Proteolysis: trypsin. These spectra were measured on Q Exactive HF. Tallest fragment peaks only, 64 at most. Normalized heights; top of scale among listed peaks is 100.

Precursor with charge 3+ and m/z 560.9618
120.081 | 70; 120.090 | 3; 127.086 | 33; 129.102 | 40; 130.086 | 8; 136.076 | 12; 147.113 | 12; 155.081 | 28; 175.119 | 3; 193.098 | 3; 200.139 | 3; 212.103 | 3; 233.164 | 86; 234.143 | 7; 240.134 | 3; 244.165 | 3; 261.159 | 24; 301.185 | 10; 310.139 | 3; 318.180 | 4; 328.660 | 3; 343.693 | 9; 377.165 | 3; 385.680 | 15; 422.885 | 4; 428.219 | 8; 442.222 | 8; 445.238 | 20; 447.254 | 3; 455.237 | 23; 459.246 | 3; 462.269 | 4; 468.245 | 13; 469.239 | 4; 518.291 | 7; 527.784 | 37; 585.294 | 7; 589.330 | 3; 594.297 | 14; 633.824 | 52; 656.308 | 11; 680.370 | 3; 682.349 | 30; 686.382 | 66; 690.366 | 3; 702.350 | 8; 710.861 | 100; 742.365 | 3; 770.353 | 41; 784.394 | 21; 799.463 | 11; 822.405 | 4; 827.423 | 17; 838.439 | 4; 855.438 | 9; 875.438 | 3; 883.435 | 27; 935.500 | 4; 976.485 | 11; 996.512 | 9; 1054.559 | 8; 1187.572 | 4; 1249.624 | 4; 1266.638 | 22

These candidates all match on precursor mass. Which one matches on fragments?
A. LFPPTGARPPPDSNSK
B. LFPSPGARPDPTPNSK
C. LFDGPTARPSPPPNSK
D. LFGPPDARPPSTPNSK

D (LFGPPDARPPSTPNSK). Matches (b and y ions) = 5 for A, 7 for B, 7 for C and 14 for D.

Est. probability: 99%
Explained peaks:
* 147.11 = y1
* 234.14 = y2
* 445.24 = y4
* 827.42 = y8
* 1054.56 = y10
* 527.78 = y10++
* 585.29 = y11++
* 1266.64 = y12
* 633.82 = y12++
* 682.35 = y13++
* 455.24 = y13+++
* 710.86 = y14++
* 784.39 = y15++
* 261.16 = b2
* 318.18 = b3
* 129.10 = y1-H2O
* 130.09 = y1-NH3
* 1249.62 = y12-NH3
* 702.35 = y14-NH3++
* 233.16 = a2
* 127.09 = int(GP-CO)
* 155.08 = int(GP)
* 212.10 = int(PN)
* 310.14 = int(PPD)
* 120.08 = F immonium
Further peaks fit a co-eluting peptide: DGRGAAQNIIPAATGAAK [z=3] - y5 447.25, y6 518.29, y7 589.33, b7 656.31, y8 686.38, b8 770.35, y9 799.46, b9 883.44